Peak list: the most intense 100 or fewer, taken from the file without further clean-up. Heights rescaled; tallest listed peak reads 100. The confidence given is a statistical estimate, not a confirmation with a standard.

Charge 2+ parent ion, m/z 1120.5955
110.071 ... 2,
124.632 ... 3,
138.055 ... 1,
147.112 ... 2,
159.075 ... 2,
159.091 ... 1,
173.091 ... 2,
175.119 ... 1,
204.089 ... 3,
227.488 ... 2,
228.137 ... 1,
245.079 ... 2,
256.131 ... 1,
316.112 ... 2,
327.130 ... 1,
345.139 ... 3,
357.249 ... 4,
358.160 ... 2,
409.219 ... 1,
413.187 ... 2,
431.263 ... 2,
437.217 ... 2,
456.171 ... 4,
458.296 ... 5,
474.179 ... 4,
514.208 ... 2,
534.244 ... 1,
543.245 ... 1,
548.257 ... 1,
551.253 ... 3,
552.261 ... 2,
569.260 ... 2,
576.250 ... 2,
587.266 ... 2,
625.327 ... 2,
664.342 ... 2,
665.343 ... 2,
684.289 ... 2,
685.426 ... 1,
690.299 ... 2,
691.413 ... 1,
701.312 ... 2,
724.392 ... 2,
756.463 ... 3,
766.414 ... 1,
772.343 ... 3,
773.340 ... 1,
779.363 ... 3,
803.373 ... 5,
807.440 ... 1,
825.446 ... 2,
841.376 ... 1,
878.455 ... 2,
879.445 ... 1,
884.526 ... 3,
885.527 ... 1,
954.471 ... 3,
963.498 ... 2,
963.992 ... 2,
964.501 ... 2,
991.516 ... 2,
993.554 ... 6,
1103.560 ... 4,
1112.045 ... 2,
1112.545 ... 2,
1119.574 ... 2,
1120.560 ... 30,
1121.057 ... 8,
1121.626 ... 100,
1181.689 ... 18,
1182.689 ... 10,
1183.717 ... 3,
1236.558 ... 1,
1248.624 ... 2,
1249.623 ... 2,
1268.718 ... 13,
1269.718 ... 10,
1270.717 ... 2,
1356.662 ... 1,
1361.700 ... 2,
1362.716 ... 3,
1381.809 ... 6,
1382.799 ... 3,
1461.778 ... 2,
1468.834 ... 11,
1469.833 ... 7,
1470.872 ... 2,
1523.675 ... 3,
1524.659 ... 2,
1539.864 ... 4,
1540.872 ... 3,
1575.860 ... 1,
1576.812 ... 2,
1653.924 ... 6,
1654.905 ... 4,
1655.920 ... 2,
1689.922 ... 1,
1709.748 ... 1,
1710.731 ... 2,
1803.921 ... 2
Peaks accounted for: 1181.689 is y11, 1268.718 is y12, 1468.834 is y14, 1269.718 is y12 13C, 1182.689 is y11 13C, 1469.833 is y14 13C, 1381.809 is y13, 1653.924 is y16, 458.296 is y4, 1539.864 is y15, 474.179 is b5, 456.171 is b5-H2O, 357.249 is y3, 772.343 is b8, 1540.872 is y15 13C, 884.526 is y8, 954.471 is b10-H2O, 756.463 is y7, 345.139 is b4, 684.289 is b7-NH3, 1270.717 is y12 13C2, 587.266 is b6, 316.112 is int(ADE), 159.075 is b2, 569.260 is b6-H2O, 147.112 is y1, 358.160 is int(DEL), 701.312 is b7, 625.327 is int(PTVQAQ), 327.130 is b4-H2O, 885.527 is y8 13C, 773.340 is b8 13C, 685.426 is y6, 1356.662 is b14, 841.376 is b9-H2O, 691.413 is y13++
Candidate: SAADELNASLSPTVQAQVTPIK - 0.99
Chemical formula: C96H162N26O35; Error: +3.1 ppm; Cleavages seen: 15 of 21

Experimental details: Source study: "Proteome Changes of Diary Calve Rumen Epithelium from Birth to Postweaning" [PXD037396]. Material from Bos taurus was analysed. The sample: strain: Holstein; material: rumen epithelium. Peptides were generated by digestion with trypsin. Tandem mass spectra were obtained on Q Exactive HF by means of HCD fragmentation.